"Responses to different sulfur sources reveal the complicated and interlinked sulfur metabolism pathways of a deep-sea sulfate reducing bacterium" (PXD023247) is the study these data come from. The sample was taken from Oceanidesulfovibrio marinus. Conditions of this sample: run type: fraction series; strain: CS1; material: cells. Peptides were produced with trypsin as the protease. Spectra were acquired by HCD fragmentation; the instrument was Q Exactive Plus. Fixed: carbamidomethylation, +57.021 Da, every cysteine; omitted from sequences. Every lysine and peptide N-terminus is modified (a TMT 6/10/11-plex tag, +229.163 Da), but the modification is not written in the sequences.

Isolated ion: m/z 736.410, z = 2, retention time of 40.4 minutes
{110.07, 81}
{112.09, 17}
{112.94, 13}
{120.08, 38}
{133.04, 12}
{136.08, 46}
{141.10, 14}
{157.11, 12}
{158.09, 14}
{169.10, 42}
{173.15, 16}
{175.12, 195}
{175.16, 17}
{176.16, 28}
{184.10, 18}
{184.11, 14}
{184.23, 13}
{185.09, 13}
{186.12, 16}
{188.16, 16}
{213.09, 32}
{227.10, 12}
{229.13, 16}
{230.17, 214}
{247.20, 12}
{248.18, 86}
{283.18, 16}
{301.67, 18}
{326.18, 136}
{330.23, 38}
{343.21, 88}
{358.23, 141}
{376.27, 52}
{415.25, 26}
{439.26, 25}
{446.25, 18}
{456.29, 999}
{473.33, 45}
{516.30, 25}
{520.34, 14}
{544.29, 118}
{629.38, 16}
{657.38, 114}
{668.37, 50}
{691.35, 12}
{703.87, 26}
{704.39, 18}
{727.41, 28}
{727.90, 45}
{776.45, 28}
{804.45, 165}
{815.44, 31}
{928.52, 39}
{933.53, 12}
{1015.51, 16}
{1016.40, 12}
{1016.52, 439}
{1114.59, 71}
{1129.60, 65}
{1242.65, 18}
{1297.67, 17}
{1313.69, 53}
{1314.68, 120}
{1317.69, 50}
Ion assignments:
175.12: y1
343.21: y3
456.29: y4
668.37: y6
815.44: y7
928.52: y8
1114.59: y10
358.23: b1
415.25: b2
544.29: b3
657.38: b4
804.45: b5
1016.52: b7
1129.60: b8
157.11: y1-H2O
158.09: y1-NH3
229.13: y2-NH3
326.18: y3-NH3
439.26: y4-NH3
330.23: a1
516.30: a3
629.38: a4
776.45: a5
727.41: precursor-H2O++
727.90: precursor-NH3++
141.10: PA-CO internal
169.10: PA internal
185.09: PD-CO internal
213.09: PD internal
112.09: imm R-NH3
120.08: imm F
230.17: whole tag
Suggested sequence: QGELFPDLPAR
ID confidence: 99%
Monoisotopic mass: 1470.8034 Da
Cleavages seen: 8 of 10
Measured neutral mass: 1470.805 Da